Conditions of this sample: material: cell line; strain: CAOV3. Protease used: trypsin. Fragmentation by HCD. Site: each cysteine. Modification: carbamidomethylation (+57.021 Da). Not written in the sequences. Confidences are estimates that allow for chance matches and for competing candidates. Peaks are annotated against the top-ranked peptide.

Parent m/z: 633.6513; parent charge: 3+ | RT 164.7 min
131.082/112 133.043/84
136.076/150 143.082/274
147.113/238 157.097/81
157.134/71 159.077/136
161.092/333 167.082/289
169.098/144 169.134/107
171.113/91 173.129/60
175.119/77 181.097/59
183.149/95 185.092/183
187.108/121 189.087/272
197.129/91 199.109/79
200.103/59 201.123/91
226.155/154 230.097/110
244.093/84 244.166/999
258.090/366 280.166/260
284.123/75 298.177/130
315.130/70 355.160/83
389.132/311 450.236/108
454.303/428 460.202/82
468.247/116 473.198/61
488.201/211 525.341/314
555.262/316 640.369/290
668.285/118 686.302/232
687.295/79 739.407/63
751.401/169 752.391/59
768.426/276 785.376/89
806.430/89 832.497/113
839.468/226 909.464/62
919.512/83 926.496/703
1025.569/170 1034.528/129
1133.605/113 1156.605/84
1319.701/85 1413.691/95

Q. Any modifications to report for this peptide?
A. No.

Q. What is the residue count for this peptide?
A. It has 18 residues.

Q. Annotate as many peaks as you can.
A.
mz,ion
147.113,y1
244.166,y2
454.303,y4
525.341,y5
640.369,y6
768.426,y7
839.468,y8
926.496,y9
1025.569,y10
1156.605,y11
1413.691,y13
189.087,b2
226.155,y2-H2O
751.401,y7-NH3
909.464,y9-NH3
355.160,b4-H2O
468.247,b5-H2O
161.092,a2
131.082,SA-CO internal
157.097,PS-CO internal
159.077,SA internal
167.082,PS-H2O internal
169.098,AP internal
171.113,TP-CO internal
173.129,SL-CO internal
181.097,TP-H2O internal
185.092,PS internal
187.108,VS internal
199.109,TP internal
200.103,AQ internal
201.123,SL internal
230.097,PC-CO internal
244.093,QD internal
258.090,PC internal
280.166,PSL-H2O internal
284.123,DAP internal
298.177,PSL internal
315.130,AQD internal
389.132,PCM internal
488.201,PCMV internal
555.262,PSLPC internal
686.302,PSLPCM internal
133.043,Imm-C(cam)

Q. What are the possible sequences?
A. STPSLPCMVSAQDAPLPK (99%)

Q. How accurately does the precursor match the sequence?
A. The m/z should be 633.6499 in theory, so the error is +2.3 ppm.

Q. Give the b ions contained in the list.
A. b2.

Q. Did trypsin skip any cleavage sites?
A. None.